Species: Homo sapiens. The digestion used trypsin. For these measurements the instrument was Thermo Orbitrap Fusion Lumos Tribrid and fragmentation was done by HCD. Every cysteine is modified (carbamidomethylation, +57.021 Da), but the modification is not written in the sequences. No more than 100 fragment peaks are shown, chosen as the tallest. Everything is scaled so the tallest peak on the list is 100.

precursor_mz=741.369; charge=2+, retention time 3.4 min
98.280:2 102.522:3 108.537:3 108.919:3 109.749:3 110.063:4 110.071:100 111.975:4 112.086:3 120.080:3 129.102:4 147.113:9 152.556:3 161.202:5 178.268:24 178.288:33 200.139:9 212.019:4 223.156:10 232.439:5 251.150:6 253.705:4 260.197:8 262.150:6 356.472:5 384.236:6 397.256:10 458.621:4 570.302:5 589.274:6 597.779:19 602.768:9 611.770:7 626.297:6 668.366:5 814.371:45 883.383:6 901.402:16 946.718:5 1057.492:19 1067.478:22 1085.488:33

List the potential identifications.
NLRGEEDSPSHIK [99%]

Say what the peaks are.
110.071 H immonium | 112.086 R-NH3 immonium | 129.102 y1-H2O | 147.113 y1 | 200.139 a2 | 223.156 internal-HI-CO | 251.150 internal-HI | 260.197 y2 | 384.236 b3 | 397.256 y3 | 570.302 b5 | 602.768 b11-H2O++ | 611.770 b11++ | 668.366 y6 | 814.371 b7 | 883.383 b8-H2O | 901.402 b8 | 1057.492 a10 | 1067.478 b10-H2O | 1085.488 b10

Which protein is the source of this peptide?
Stanniocalcin-1 (STC1, P52823), residues 228 to 240.